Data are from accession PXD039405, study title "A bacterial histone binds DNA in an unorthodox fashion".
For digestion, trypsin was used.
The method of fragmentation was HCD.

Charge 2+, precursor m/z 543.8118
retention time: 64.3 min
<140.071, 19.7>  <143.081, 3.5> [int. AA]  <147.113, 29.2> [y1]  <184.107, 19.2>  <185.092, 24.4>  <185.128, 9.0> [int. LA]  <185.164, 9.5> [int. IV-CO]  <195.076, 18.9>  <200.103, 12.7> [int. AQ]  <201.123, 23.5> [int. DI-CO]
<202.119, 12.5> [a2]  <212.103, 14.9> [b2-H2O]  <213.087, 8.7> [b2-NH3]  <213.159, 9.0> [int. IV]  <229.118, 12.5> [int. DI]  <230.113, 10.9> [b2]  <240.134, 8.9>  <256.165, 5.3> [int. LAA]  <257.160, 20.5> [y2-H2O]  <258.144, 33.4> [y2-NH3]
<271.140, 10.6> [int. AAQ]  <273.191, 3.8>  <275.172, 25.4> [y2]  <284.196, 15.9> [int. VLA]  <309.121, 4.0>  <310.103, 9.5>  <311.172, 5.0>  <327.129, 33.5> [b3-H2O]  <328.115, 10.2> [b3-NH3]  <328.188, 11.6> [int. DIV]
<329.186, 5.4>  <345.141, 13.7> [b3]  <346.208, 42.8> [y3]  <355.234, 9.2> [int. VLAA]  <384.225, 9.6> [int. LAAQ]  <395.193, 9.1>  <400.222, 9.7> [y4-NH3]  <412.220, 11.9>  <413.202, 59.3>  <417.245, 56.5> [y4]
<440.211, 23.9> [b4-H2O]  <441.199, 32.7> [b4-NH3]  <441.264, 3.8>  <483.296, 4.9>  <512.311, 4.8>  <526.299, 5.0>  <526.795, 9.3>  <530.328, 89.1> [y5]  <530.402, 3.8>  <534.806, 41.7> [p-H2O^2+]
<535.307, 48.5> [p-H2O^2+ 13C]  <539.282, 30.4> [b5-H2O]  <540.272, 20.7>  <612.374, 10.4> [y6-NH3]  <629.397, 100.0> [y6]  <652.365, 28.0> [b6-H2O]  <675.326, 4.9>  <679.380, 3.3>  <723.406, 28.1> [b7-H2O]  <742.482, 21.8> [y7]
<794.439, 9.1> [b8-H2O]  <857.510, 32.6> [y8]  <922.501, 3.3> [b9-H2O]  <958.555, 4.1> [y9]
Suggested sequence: QTDIVLAAQK
ID confidence: very strong, 99%
PTMs: none; Calculated monoisotopic mass: 1085.6081 Da; Backbone bonds with an ion: 9 of 9; From protein: Lon protease (lon, A0A161PEK6); Location: 45-54; Order not fixed by the main ion series: none